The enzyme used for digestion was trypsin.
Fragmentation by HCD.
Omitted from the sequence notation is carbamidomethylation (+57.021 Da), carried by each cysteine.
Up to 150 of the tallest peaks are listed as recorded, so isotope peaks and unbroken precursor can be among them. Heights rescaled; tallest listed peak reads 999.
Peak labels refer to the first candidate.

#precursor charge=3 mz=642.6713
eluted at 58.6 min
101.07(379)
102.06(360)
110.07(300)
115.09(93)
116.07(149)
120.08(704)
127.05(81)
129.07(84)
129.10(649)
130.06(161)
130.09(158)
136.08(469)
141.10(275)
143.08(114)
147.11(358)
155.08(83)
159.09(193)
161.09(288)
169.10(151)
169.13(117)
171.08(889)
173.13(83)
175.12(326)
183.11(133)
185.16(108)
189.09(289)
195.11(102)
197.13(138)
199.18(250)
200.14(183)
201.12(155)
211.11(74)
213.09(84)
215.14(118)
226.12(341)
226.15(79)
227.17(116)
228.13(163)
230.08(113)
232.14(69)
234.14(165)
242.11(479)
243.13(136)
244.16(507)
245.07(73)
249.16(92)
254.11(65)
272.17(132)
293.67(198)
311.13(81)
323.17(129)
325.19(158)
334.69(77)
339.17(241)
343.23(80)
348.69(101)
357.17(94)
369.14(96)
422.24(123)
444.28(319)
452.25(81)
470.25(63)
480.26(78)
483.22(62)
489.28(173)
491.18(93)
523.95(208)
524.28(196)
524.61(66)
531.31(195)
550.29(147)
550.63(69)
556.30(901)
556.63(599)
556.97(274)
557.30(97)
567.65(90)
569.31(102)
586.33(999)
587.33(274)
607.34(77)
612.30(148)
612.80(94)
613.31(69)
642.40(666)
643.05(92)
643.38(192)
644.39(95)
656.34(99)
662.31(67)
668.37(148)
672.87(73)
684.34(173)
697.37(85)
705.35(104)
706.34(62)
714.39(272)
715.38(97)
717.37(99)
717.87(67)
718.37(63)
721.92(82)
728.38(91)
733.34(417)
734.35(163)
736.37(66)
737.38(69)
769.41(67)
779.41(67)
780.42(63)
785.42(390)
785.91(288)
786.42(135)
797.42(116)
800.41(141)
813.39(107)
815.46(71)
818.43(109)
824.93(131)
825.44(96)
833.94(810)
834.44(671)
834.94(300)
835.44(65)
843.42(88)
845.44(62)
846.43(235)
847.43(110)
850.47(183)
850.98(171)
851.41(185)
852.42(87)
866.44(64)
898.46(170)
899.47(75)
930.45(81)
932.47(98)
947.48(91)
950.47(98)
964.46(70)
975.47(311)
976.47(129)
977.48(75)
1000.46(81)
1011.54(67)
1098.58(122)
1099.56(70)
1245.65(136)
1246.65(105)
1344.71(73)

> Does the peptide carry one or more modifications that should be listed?
None.

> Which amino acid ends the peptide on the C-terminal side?
K (lysine).

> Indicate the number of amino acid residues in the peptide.
Residues: 18.

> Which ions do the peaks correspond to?
147.11: y1+
234.14: y2+
444.28: y4+
531.31: y5+
668.37: y6+
334.69: y6++
797.42: y7+
898.46: y8+
1011.54: y9+
1098.58: y10+
1245.65: y11+
1344.71: y12+
785.42: y14++
833.94: y15++
556.30: y15+++
189.09: b2+
357.17: b4+
129.10: y1-H2O+
130.09: y1-NH3+
728.38: y13-NH3++
824.93: y15-H2O++
171.08: b2-H2O+
242.11: b3-H2O+
339.17: b4-H2O+
161.09: a2+
323.17: internal PPQ
325.19: internal PQV
422.24: internal PPQV
569.31: internal PPQVF
656.34: internal PPQVFS
101.07: imm(Q)
102.06: imm(E)
110.07: imm(H)
120.08: imm(F)
556.63: y15+++ iso1
556.97: y15+++ iso2
557.30: y15+++ iso3
785.91: y14++ iso1
786.42: y14++ iso2
825.44: y15-H2O++ iso1
834.44: y15++ iso1
834.94: y15++ iso2
835.44: y15++ iso3
899.47: y8+ iso1
1246.65: y11+ iso1

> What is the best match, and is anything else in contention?
1. TSAPPQVFSITEHSPLSK (99%)